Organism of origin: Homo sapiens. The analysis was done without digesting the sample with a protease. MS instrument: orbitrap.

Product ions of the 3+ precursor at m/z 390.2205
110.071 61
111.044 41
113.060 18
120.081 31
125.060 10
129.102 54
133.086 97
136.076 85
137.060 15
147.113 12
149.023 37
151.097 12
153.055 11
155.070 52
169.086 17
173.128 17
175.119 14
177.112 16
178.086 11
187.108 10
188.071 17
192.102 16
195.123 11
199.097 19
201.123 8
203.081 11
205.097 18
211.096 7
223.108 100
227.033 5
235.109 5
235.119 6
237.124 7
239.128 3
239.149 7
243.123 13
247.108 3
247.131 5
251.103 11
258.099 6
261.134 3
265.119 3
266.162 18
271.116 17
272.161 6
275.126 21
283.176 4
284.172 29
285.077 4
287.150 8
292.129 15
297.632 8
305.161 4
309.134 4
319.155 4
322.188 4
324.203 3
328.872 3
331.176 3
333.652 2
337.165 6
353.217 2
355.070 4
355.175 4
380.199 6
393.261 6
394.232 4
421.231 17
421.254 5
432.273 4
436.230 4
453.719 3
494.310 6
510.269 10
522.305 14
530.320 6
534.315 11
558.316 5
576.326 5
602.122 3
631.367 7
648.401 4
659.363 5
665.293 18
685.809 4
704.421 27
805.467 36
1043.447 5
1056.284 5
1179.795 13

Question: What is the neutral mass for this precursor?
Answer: Multiplying (m/z − 1.00728) by 3 gives a neutral mass of 1167.640 Da.

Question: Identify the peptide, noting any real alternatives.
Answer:
- LSYTGLLHHK	0.99

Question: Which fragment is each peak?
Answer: 147.113: y(1) +K, 284.172: y(2) +H, 421.231: y(3) +H, 534.315: y(4) +L, 324.203: y(5) 2+ +L, 704.421: y(6) +G, 805.467: y(7) +T, 201.123: b(2) +LS, 129.102: y(1)-H2O, 266.162: y(2)-H2O, 394.232: y(7)-H2O 2+, 173.128: a(2), 272.161: int(TGL), 421.254: int(GLLH), 110.071: immonium H, 136.076: immonium Y

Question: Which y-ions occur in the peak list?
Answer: y1, y2, y3, y4, y5, y6 and y7.

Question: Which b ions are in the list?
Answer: b2.

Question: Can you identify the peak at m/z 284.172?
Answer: The ion at m/z 284.172 is y(2), corresponding to the last 2 residues (HK), charge 1+.